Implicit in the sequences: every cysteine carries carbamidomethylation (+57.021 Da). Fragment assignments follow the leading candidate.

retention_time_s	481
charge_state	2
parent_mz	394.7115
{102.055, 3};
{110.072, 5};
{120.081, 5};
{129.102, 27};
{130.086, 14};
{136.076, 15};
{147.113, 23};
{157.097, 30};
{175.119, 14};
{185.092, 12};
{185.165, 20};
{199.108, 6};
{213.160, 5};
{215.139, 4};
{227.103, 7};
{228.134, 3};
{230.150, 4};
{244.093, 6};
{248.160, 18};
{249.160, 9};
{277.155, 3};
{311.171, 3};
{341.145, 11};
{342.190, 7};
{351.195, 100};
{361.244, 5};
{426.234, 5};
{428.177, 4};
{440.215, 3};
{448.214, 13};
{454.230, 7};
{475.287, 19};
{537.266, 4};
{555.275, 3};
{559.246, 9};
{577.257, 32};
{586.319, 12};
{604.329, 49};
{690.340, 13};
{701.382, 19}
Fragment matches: {"102.055": "immonium E", "129.102": "y1-H2O", "130.086": "y1-NH3", "147.113": "y1", "157.097": "a2", "185.092": "b2", "199.108": "internal PE-CO", "215.139": "internal LT", "227.103": "internal PE", "228.134": "internal NL", "230.150": "y2-H2O", "244.093": "internal EN", "248.160": "y2", "341.145": "internal PEN", "342.190": "y6-H2O++", "351.195": "y6++", "361.244": "y3", "428.177": "b4", "454.230": "internal PENL", "475.287": "y4", "555.275": "internal PENLT", "586.319": "y5-H2O", "604.329": "y5", "701.382": "y6"}
Best hit: SPENLTK
Reliability: high
Modifications: none
Chemical formula: C33H57N9O13
Calculated monoisotopic mass: 787.4076 Da
Precursor mass error: +1.1 ppm
Cleavages seen: 6 of 6
Taxon: Homo sapiens
Residues whose order the peaks leave open: none

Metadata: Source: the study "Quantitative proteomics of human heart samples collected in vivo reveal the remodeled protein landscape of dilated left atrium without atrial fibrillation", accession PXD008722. The origin of the sample is Homo sapiens. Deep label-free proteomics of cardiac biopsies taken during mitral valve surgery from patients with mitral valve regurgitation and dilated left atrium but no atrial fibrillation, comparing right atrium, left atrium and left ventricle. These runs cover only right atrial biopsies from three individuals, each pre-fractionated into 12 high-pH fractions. The sample: material: right atrium biopsy; clinical group: mitral valve regurgitation; fraction: 8. Proteolytic enzyme: trypsin. Fragmentation by HCD; spectra measured on Q Exactive.